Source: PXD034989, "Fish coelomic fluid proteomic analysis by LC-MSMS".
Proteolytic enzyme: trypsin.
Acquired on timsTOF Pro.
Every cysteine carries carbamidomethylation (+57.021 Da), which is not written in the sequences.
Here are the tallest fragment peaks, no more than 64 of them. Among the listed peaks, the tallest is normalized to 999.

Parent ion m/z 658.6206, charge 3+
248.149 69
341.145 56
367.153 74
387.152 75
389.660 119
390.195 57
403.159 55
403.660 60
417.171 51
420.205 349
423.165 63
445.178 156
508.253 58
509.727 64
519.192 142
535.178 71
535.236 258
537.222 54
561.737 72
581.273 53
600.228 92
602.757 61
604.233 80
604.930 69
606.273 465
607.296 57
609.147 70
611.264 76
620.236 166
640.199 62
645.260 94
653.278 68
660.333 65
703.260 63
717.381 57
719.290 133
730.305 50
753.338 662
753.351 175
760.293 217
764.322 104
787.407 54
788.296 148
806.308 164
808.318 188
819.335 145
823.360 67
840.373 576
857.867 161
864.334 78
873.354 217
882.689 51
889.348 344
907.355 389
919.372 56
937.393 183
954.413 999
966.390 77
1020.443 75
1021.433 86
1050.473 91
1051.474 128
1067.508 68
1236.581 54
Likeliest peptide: DKCDTWTINSFADGESK - almost certain, 99%
Molecular formula: C83H124N22O32S
Precursor error: -3.7 ppm
Backbone bonds with an ion: 10 of 16
Measured neutral mass: 1972.840 Da
Assignments: 403.159 int DTW; 403.660 b6++; 420.205 y4; 445.178 b7-H2O++; 519.192 b4; 535.236 y5; 602.757 b10-NH3++; 606.273 y6; 611.264 b10++; 620.236 b5; 753.338 y7; 788.296 b6-H2O; 806.308 b6; 823.360 y8-NH3; 840.373 y8; 889.348 b7-H2O; 907.355 b7; 937.393 y9-NH3; 954.413 y9; 1020.443 b8; 1050.473 y10-NH3; 1067.508 y10